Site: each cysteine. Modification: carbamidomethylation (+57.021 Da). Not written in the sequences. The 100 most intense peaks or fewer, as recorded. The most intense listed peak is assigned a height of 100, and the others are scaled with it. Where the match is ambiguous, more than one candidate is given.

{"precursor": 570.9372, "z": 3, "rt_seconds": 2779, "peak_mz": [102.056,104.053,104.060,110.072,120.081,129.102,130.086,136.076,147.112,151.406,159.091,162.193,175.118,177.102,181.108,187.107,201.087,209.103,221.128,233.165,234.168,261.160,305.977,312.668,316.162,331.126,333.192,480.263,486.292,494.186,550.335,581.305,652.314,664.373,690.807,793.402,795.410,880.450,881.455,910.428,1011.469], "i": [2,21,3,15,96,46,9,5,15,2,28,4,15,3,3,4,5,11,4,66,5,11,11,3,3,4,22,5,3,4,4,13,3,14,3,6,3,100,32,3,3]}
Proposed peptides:
1. MKAHTMTDDVTFWK (confidence 99%)
Share of listed intensity explained: 49%
Backbone bonds with an ion: 8 of 13
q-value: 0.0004
From protein: Clathrin heavy chain 1 (CLTC, Q00610)
Taxon: Homo sapiens
Neutral mass: 1709.790 Da
Peak identities: 104.053 [imm M], 110.072 [imm H], 120.081 [imm F], 129.102 [y1-H2O], 130.086 [y1-NH3], 147.112 [y1], 159.091 [imm W], 181.108 [internal AH-CO], 209.103 [internal AH], 316.162 [y2-NH3], 333.192 [y2], 480.263 [y3], 581.305 [y4], 690.807 [y11^2], 795.410 [y6], 910.428 [y7], 1011.469 [y8]

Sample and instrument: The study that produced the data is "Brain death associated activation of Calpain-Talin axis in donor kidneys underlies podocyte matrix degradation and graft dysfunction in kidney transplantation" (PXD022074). Sample species: Homo sapiens. Sample details: run type: fraction series; material: kidney cortex biopsy, pooled; fraction: gel slice 05. Protease used: trypsin. MS used: Q Exactive HF.